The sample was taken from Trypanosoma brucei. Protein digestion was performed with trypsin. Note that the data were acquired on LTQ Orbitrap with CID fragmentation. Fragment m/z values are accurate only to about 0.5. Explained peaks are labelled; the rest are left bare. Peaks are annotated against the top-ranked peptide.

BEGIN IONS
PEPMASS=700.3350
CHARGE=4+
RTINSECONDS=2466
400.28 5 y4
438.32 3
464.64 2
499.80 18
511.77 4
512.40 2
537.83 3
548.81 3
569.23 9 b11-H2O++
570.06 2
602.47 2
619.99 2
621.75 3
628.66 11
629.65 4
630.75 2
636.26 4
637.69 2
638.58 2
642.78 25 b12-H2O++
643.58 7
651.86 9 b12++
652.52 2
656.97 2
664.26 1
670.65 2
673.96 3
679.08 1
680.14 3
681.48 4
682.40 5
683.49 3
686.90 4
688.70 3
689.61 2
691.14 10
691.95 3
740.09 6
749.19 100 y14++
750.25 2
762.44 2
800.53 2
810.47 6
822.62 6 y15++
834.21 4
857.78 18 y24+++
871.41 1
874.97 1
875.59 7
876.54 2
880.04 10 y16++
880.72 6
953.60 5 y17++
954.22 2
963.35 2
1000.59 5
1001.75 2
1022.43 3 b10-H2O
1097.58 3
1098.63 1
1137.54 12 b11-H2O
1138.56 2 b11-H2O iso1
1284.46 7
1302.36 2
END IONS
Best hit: EVAAGHTNIM(ox)DFPSADEIRVNDPAGR
Confidence: confident
Chemical formula: C117H184N36O42S; Calculated monoisotopic mass: 2797.3090 Da; Precursor error: +0.7 ppm; Bond coverage: 6 of 25; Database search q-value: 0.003; From protein: Kinesin-like protein (Tb10.61.1750, Q388B7); Species: Trypanosoma brucei; Precursor neutral mass: 2797.311 Da